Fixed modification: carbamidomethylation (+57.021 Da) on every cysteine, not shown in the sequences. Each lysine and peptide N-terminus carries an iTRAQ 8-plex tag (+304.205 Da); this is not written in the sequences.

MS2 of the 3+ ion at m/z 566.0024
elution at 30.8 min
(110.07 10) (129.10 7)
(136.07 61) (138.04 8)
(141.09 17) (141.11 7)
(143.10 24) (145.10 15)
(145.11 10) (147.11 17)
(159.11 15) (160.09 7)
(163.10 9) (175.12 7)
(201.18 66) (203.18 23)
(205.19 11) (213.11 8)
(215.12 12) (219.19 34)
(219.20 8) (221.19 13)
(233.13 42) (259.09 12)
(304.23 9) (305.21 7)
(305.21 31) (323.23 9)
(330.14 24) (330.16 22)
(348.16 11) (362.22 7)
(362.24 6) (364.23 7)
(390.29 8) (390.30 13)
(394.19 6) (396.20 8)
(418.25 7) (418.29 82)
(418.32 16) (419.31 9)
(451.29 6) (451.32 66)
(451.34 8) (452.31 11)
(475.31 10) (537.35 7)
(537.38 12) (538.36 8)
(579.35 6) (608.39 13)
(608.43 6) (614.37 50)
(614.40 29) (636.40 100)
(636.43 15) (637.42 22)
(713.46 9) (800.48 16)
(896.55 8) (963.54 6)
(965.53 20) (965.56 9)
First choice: IFAPYSVYK
Confidence: 99%
Formula: C69[13C]14H126N16[15N]2O19; Precursor error: -0.2 ppm; Share of listed intensity explained: 43%; Cleavages seen: 7 of 8
Labelled peaks: 636.40 b3, 418.29 b1, 451.32 y1, 136.07 immonium Y, 614.37 y2, 305.21 cleaved tag, 330.14 int. PYS-H2O, 965.53 b6-H2O, 800.48 y4, 390.30 a1, 537.38 a2, 348.16 int. PYS, 713.46 y3, 963.54 y5

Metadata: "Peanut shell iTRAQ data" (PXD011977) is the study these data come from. Species: Arachis hypogaea. Conditions of this sample: run type: fraction series; material: shell; extract: high-pH reversed-phase peptide fraction; itraq channels: mixed treatment conditions. Enzymatic digestion was performed using trypsin. Data acquired on TripleTOF 5600.